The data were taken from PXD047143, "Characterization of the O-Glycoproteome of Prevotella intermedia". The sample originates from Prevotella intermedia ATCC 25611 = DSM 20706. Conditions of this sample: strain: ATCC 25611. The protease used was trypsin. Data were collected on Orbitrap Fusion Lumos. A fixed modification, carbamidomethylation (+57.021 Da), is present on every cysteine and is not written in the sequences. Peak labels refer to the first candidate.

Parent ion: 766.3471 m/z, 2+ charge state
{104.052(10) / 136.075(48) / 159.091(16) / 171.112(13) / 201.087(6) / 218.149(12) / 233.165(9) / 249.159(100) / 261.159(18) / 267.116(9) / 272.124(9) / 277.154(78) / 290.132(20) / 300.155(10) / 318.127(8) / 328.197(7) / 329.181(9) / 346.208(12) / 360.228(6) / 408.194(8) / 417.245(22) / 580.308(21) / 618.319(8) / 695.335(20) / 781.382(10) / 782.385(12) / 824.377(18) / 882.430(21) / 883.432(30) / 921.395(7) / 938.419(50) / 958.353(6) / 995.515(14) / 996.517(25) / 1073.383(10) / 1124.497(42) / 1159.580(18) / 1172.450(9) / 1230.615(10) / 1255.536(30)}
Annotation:
ion	m/z
y2+ +AK	218.149
y3+ +Q	346.208
y4+ +A	417.245
y5+ +Y	580.308
y6+ +D	695.335
y7+ +E	824.377
y8+ +N	938.419
y9+ +W	1124.497
y10+ +M	1255.536
b2+ +LY	277.154
b3+ +M	408.194
y3-H2O+	328.197
y3-NH3+	329.181
y8-NH3+	921.395
a2+	249.159
internal MW-CO	290.132
internal MW	318.127
immonium M	104.052
immonium Y	136.075
immonium W	159.091
Candidate peptides:
1. LYMWNEDYAQAK (almost certain, 99%)
Modifications: none | Chemical formula: C70H98N16O21S | Theoretical neutral mass: 1530.6813 Da | Precursor neutral mass: 1530.680 Da | Stretches of unproven order: L1-Y2, A11-K12
Likely interfering peptide: VAEAYLTYAEATAR, charge 2, m/z 764.88; its peaks: b2+ 171.112, b3+ 300.155, y6+ 618.319, y7+ 781.382, y8+ 882.430, y9+ 995.515